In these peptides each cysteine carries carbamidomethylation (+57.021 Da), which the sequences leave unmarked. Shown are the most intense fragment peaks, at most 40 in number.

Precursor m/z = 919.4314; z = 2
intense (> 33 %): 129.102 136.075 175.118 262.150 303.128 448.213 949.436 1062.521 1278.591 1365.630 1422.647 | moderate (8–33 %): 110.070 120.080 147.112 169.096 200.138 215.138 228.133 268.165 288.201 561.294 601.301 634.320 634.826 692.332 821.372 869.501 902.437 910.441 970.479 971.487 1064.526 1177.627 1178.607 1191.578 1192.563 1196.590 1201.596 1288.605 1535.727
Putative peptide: TSNLGSSEIQEMIGESR
Estimated confidence: high, 99%
Modifications: none
Calculated monoisotopic mass: 1836.8524 Da
Precursor error: -2.2 ppm
Matched intensity: 50%
Backbone bonds with an ion: 12 of 16
Precursor neutral mass: 1836.848 Da
Cleavage: one end was not made by the enzyme
Annotated peaks: 175.118 y1 +R, 262.150 y2 +S, 448.213 y4 +GE, 561.294 y5 +I, 692.332 y6 +M, 821.372 y7 +E, 949.436 y8 +Q, 1062.521 y9 +I, 1278.591 y11 +SE, 1365.630 y12 +S, 1422.647 y13 +G, 1535.727 y14 +L, 303.128 b3 +TSN, 200.138 int NL-CO, 228.133 int NL

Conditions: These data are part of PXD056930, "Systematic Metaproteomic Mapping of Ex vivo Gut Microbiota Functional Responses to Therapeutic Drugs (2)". Sample conditions: organism: human gut metagenome; material: feces (ex vivo cultured gut microbiota). The proteins underwent trypsin digestion. Spectra were recorded on Orbitrap Exploris 480 using HCD fragmentation.